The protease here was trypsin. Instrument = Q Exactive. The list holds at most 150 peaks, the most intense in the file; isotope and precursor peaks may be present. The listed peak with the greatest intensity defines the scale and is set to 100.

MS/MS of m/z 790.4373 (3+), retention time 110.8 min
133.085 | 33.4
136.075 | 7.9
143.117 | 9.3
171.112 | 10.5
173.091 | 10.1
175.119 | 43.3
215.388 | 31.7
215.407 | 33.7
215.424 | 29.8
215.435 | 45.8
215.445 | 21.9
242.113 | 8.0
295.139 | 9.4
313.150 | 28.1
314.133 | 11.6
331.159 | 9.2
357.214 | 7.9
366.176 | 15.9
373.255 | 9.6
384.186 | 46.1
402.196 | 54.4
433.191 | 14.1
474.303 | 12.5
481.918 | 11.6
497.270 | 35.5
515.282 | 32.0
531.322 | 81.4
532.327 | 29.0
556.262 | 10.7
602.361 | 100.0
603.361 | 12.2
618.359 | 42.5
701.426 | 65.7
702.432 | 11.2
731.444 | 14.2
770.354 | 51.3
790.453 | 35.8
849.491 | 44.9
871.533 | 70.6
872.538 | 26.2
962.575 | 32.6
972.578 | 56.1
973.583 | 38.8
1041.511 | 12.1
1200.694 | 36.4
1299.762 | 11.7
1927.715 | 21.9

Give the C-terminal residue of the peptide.
The residue is arginine (R).

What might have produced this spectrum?
ASATAIPESIEVDITGLVAGTVVR (prob. 99%)

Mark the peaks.
y1: 175.119
y3: 373.255
y4: 474.303
y5: 531.322
y6: 602.361
y7: 701.426
y9: 871.533
y10: 972.578
y12: 1200.694
y13: 1299.762
b4: 331.159
b5: 402.196
b6: 515.282
b4-18: 313.150
b5-18: 384.186
b6-18: 497.270
GL-28 internal: 143.117
GL internal: 171.112
AT internal: 173.091
PES internal: 314.133
ATAI internal: 357.214
PESIE internal: 556.262
y5+i: 532.327
y6+i: 603.361
y7+i: 702.432
y9+i: 872.538
y10+i: 973.583

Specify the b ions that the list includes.
b4, b5 and b6.

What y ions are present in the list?
y1, y3, y4, y5, y6, y7, y9, y10, y12 and y13.

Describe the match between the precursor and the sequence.
Theory gives m/z 790.4356; the error is then +2.2 ppm.

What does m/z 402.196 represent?
m/z 402.196 is labelled b5, which refers to the first 5 residues (ASATA), charge 1+.